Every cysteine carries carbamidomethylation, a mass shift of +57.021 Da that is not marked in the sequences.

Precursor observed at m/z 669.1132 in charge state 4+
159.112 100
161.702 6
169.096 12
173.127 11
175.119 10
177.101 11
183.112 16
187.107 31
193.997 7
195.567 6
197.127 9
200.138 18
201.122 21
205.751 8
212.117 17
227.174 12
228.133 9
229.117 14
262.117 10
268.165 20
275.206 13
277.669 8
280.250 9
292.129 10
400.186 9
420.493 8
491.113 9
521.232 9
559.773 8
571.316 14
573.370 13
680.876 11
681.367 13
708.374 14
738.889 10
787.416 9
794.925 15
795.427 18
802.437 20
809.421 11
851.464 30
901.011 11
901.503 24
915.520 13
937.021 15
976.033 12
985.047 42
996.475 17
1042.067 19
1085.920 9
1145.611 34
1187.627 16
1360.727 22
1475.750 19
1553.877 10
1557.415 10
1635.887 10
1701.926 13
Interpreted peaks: y2 (275.21); y5 (573.37); y7 (802.44); y8 (915.52); y10 (1145.61); y12 (1360.73); y12++ (680.88); y13 (1475.75); y14++ (794.93); y15 (1701.93); y15++ (851.46); y18++ (985.05); y19++ (1042.07); y22++ (1187.63); b2 (187.11); y18-H2O++ (976.03); b2-H2O (169.10); a2 (159.11); IS-CO internal (173.13); IS-H2O internal (183.11); IN-CO internal (200.14); IS internal (201.12); LL internal (227.17); IN internal (228.13); LD internal (229.12); FN internal (262.12); PAV internal (268.17); SGF internal (292.13); y14++ isotope (795.43)
Hits:
#1 SVISGFNPAVLLDSKTEINDANLKK 99%
Modified residues: none; Molecular formula: C118H197N31O39; Calculated mass: 2672.4385 Da; Precursor mass error: -5.5 ppm; Intensity explained: 66%; Backbone bonds with an ion: 13 of 24; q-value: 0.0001; Measured neutral mass: 2672.424 Da; Residues the ladder does not order: S1-V2, S4-F6, P8-V10, S14-K15, T16-E17, N19-D20, A21-L23

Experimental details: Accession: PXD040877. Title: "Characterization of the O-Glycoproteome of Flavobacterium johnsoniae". The sample was taken from Flavobacterium johnsoniae UW101. Protein digestion was performed with trypsin. Instrument | Orbitrap Fusion Lumos.